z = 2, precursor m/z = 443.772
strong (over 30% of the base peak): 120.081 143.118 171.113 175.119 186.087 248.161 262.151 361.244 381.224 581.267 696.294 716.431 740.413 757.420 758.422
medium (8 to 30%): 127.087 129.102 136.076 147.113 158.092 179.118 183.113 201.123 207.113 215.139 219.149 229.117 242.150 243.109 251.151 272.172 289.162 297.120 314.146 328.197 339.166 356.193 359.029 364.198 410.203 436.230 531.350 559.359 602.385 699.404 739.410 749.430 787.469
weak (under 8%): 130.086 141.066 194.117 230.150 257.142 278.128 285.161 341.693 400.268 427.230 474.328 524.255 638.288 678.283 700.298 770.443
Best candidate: VANAGILTK
Estimated confidence: 99%
Lower-ranked matches: n/a
Modified residues: none | Formula: C39H71N11O12 | Share of listed intensity explained: 38% | Bond coverage: 8 of 8 | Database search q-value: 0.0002 | Organism: Salpingoeca rosetta | Measured neutral mass: 885.529 Da
Fragment matches: 129.102: y1-H2O+; 130.086: y1-NH3+; 143.118: a2+; 147.113: y1+; 171.113: b2+; 230.150: y2-H2O+; 242.150: AGI internal; 243.109: NAG internal; 248.161: y2+; 314.146: ANAG internal; 328.197: a4+; 339.166: b4-NH3+; 356.193: b4+; 361.244: y3+; 474.328: y4+; 531.350: y5+; 602.385: y6+; 699.404: y7-NH3+; 716.431: y7+; 770.443: y8-NH3+; 787.469: y8+

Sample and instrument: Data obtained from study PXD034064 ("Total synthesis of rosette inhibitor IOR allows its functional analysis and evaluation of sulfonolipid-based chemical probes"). The proteins underwent trypsin digestion.